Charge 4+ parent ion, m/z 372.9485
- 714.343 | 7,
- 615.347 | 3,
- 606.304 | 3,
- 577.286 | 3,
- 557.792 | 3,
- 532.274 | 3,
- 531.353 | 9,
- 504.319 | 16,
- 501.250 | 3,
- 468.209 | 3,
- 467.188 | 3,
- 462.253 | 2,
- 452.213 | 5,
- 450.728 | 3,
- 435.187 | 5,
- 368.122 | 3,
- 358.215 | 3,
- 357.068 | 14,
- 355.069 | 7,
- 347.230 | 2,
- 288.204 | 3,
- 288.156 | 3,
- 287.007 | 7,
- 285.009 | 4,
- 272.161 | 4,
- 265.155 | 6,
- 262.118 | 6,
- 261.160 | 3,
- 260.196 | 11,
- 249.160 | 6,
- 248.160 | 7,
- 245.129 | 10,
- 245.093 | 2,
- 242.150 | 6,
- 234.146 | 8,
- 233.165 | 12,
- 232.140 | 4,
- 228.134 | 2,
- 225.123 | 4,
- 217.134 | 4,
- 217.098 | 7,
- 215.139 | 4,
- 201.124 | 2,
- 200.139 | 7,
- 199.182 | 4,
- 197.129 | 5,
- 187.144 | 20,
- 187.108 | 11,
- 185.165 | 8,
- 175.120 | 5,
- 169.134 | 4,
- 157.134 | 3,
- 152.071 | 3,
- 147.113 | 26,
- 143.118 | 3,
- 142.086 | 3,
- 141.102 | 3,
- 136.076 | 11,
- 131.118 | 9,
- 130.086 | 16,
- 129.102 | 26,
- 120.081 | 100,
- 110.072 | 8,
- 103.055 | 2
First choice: LFNLTK[Carboxymethyl]HDDVTK (favoured)
Observed mass: 1487.765 Da
Ions assigned: 110.072: imm(H), 120.081: imm(F), 129.102: y1-18, 130.086: y1-17, 147.113: y1, 233.165: a2, 248.160: y2, 261.160: b2, 347.230: y3, 368.122: int HDD, 450.728: y7^2, 462.253: y4, 467.188: int HDDV, 501.250: y8^2, 557.792: y9^2, 577.286: y5, 606.304: y10-17^2, 714.343: y6

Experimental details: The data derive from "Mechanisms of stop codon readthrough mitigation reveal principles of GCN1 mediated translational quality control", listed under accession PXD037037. Organisms in this study: Caenorhabditis elegans and Homo sapiens. enzyme=trypsin. Fragment spectra were generated by HCD and measured on Q Exactive HF.